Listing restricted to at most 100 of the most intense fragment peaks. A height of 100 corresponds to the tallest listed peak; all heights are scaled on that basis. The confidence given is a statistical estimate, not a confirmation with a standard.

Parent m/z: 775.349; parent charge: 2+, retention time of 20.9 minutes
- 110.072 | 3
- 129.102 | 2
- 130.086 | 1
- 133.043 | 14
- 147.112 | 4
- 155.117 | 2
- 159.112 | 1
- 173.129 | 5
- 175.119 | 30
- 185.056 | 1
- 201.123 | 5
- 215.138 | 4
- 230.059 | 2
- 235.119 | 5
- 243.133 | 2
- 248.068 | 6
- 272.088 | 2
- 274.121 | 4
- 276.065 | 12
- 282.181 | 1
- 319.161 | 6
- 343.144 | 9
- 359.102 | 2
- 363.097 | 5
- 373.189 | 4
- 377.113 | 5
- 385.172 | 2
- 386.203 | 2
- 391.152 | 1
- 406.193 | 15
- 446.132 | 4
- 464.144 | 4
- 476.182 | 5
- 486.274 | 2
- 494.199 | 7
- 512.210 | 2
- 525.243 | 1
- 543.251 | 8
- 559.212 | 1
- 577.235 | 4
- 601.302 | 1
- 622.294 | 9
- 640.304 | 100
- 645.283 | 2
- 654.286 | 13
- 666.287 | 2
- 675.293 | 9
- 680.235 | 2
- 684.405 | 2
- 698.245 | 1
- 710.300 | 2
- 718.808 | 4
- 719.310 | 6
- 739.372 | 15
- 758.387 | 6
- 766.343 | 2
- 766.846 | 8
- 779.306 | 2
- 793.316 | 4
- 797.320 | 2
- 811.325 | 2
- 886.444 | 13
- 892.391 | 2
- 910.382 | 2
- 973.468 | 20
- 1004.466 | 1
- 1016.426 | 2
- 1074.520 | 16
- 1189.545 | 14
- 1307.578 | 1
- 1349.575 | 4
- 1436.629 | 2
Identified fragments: 110.072 [immonium H]; 129.102 [y1-H2O]; 130.086 [y1-NH3]; 133.043 [immonium C(cam)]; 147.112 [y1]; 173.129 [a2]; 201.123 [b2]; 230.059 [int SC(cam)-H2O]; 235.119 [int PH]; 248.068 [int SC(cam)]; 276.065 [int C(cam)D]; 319.161 [y3]; 343.144 [b3-H2O]; 359.102 [int C(cam)DT-H2O]; 363.097 [int SC(cam)D]; 377.113 [int C(cam)DT]; 406.193 [y4]; 464.144 [int SC(cam)DT]; 476.182 [b4]; 494.199 [int PHSGD]; 525.243 [y5-H2O]; 543.251 [y5]; 559.212 [b5-H2O]; 622.294 [y6-H2O]; 640.304 [y6]; 666.287 [y12-H2O++]; 675.293 [y12++]; 710.300 [y13-NH3++]; 718.808 [y13++]; 719.310 [y13++ M+1]; 739.372 [y7]; 766.343 [prec-H2O++]; 793.316 [b7-H2O]; 811.325 [b7]; 886.444 [y8]; 892.391 [b8-H2O]; 973.468 [y9]; 1074.520 [y10]; 1189.545 [y11]; 1349.575 [y12]
Peptide candidates: {"LSC(cam)DTSFVPHSGDK": "99%"}
Chemical formula: C65H100N18O24S
Calculated mass: 1548.6879 Da
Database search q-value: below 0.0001
Taxon: Nezara viridula

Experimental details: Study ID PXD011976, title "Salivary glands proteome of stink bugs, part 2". The biological material was derived from Nezara viridula. Conditions of this sample: material: salivary glands; sex and stage: mature female; extract: soluble protein extract, trypsin digest. Protease: trypsin. Mass spectrometer: Q Exactive Plus.